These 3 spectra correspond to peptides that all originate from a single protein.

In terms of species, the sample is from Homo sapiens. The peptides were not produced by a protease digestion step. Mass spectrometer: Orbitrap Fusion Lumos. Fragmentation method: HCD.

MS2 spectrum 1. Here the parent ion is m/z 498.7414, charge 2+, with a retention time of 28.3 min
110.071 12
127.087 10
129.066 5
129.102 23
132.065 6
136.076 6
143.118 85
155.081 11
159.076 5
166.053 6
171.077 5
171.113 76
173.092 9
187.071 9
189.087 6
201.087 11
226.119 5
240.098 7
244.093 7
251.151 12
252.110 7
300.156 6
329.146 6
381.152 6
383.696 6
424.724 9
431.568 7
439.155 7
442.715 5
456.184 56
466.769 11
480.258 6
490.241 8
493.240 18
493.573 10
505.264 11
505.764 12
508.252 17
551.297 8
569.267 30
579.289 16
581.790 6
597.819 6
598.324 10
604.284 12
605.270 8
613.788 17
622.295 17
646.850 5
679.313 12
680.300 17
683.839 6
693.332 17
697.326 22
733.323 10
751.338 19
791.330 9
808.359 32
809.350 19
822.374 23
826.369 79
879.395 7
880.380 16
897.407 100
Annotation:
m/z 456.184: y4
m/z 569.267: y5 +L
m/z 697.326: y6 +Q
m/z 826.369: y7 +E
m/z 897.407: y8 +A
m/z 171.113: b2 +VA
m/z 300.156: b3 +E
m/z 187.071: y2-H2O
m/z 439.155: y4-NH3
m/z 679.313: y6-H2O
m/z 680.300: y6-NH3
m/z 808.359: y7-H2O
m/z 809.350: y7-NH3
m/z 879.395: y8-H2O
m/z 880.380: y8-NH3
m/z 143.118: a2
m/z 173.092: internal-AE-CO
m/z 201.087: internal-AE
m/z 244.093: internal-NE
m/z 251.151: internal-LH
m/z 252.110: internal-HN
m/z 329.146: internal-AEQ
m/z 381.152: internal-HNE
m/z 508.252: internal-EQLH
m/z 110.071: immonium H
Ranked matches:
1. VAEQLHNEG - 0.99

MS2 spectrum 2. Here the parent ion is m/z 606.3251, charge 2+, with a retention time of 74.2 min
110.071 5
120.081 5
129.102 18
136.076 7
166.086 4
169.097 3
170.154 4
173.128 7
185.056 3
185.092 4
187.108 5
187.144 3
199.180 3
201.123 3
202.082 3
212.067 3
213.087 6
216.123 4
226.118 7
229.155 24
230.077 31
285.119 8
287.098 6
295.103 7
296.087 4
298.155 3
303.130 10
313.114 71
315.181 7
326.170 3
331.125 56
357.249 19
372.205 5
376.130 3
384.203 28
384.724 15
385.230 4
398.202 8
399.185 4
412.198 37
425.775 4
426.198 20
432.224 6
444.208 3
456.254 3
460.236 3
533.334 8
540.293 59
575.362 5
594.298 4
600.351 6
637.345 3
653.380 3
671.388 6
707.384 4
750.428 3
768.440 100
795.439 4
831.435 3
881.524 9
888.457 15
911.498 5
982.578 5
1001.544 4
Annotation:
m/z 229.155: y2 +PL
m/z 357.249: y3 +K
m/z 600.351: y5 +GW
m/z 671.388: y6 +A
m/z 768.440: y7 +P
m/z 384.724: y7²⁺
m/z 881.524: y8 +L
m/z 982.578: y9 +T
m/z 230.077: b2 +DN
m/z 331.125: b3 +T
m/z 444.208: b4 +L
m/z 540.293: y10-NH3²⁺
m/z 212.067: b2-H2O
m/z 313.114: b3-H2O
m/z 426.198: b4-H2O
m/z 202.082: a2
m/z 303.130: a3
m/z 169.097: internal-PA
m/z 226.118: internal-PAG
m/z 315.181: internal-WK
m/z 372.205: internal-GWK
m/z 412.198: internal-PAGW
m/z 637.345: internal-PAGWKP
Ranked matches:
1. DNTLPAGWKPL - 0.99
Likely interfering peptide: DPLGGSAAIHLY/2 at m/z 607.32, with b2 213.087, b3 326.170, y3 432.224, y8 831.435, y9 888.457, y10 1001.544

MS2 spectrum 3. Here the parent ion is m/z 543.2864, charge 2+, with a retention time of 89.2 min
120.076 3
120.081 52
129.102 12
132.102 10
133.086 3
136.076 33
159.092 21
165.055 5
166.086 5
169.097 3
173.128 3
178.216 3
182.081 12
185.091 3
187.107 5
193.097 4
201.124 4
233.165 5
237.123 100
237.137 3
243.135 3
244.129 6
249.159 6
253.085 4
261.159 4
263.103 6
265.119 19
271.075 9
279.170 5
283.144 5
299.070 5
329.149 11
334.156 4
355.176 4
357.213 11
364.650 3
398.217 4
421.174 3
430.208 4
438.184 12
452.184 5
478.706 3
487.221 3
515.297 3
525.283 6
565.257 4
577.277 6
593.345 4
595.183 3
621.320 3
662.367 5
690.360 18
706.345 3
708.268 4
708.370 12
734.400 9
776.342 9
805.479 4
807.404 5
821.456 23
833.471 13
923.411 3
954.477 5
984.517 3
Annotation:
m/z 132.102: y1 +L
m/z 279.170: y2 +F
m/z 593.345: y4 +KW
m/z 708.370: y5 +D
m/z 821.456: y6 +I
m/z 984.517: y7 +Y
m/z 265.119: b2 +TY
m/z 621.320: b5 +IDK
m/z 807.404: b6 +W
m/z 954.477: b7 +F
m/z 261.159: y2-H2O
m/z 690.360: y5-H2O
m/z 237.123: a2
m/z 244.129: internal-DK
m/z 334.156: internal-WF
m/z 357.213: internal-IDK
m/z 430.208: internal-DKW
m/z 577.277: internal-DKWF
m/z 120.081: immonium F
m/z 136.076: immonium Y
m/z 159.092: immonium W
Ranked matches:
1. TYIDKWFL - 0.99

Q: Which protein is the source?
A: Carbamoyl-phosphate synthase [ammonia], mitochondrial (CPS1, P31327).

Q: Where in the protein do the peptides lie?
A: DNTLPAGWKPL (342-352), TYIDKWFL (871-878), VAEQLHNEG (1377-1385).

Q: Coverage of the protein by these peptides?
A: 2% (28 of 1500 residues).